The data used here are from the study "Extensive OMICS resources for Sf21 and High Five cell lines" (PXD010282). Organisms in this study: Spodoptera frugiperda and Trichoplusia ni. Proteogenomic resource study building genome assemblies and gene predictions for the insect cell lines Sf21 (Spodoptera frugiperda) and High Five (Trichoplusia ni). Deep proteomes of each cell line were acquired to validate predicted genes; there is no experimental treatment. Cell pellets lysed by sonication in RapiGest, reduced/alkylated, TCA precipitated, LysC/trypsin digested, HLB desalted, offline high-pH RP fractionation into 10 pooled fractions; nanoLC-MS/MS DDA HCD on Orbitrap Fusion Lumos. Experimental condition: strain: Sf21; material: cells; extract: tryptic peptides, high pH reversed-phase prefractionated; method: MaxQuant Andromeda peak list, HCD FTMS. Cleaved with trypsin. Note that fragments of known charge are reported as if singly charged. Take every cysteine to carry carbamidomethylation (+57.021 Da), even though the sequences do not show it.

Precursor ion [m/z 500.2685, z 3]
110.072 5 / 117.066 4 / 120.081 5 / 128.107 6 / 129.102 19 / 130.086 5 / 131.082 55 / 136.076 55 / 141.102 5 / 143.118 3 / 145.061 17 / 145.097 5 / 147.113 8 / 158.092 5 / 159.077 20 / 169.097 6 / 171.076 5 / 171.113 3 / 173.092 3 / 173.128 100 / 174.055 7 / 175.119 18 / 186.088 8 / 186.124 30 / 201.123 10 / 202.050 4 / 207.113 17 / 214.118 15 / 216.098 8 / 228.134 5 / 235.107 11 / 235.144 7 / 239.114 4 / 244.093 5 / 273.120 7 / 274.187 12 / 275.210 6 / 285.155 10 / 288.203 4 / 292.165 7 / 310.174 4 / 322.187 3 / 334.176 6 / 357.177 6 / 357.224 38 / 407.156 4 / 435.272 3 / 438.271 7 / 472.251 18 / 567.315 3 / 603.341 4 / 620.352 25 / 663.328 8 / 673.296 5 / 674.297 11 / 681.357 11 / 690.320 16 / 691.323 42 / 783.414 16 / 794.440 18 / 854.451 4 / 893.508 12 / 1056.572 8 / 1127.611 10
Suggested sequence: SANVAYVLNEYKK - 0.99
Modifications: none
Precursor mass error: +0.6 ppm
Matched intensity: 33%
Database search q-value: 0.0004
Neutral mass: 1497.784 Da
Fragment ions:
y1 147.113
y2 275.210
y3 438.271
y4 567.315
y5 681.357
y6 794.440
y7 893.508
y8 1056.572
y9 1127.611
b2 159.077
b3 273.120
y1-H2O 129.102
y1-NH3 130.086
a2 131.082
internal-ANV 285.155
internal-VAY 334.176
internal-LNE 357.177
internal-NEY 407.156
Imm-Y 136.076